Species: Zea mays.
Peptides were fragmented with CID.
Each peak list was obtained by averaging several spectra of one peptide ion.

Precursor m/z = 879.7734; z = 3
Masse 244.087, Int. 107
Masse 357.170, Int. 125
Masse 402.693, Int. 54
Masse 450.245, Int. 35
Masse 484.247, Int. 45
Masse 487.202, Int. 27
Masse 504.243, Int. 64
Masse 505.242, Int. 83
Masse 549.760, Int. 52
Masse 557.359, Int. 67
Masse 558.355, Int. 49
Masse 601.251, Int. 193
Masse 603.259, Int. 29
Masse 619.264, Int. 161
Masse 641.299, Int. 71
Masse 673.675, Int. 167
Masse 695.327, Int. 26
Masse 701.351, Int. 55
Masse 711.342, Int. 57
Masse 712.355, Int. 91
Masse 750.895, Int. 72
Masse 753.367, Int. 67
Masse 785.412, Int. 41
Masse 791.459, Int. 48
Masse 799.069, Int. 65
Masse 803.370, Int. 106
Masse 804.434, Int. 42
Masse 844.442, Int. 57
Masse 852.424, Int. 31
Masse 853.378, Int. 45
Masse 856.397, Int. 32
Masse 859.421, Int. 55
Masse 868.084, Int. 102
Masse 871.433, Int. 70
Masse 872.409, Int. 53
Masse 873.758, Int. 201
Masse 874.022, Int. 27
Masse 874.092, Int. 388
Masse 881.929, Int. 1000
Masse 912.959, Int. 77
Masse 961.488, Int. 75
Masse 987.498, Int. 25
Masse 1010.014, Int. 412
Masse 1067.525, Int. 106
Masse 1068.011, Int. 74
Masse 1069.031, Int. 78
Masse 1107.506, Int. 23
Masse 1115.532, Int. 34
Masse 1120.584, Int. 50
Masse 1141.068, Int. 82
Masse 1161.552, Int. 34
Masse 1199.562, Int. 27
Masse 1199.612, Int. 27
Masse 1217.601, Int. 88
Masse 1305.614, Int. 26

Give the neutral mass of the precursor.
Multiplying (m/z − 1.00728) by 3 gives a neutral mass of 2636.298 Da.

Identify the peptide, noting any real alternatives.
#1 QDLFDPPHTSAIVTQLAHTDQFR (confidence 0.99)

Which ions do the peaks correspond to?
mz,ion
1010.014,y18++
874.092,prec-NH3+++
873.758,prec-H2O+++
601.251,b5-H2O
619.264,b5
357.170,b3
244.087,b2
803.370,y6
1067.525,y19++
1141.068,y20++
912.959,y16++
961.488,y17++
1068.011,y19++ isotope
753.367,b14-NH3++
504.243,b4
844.442,y15++
711.342,b13++
549.760,y9-NH3++
785.412,y14-NH3++
450.245,y3
1115.532,y9
856.397,y7-H2O
487.202,b4-NH3
1199.562,y10-NH3
1305.614,b12-NH3
987.498,y8

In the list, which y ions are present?
y3, y6, y8, y9, y15, y16, y17, y18, y19 and y20.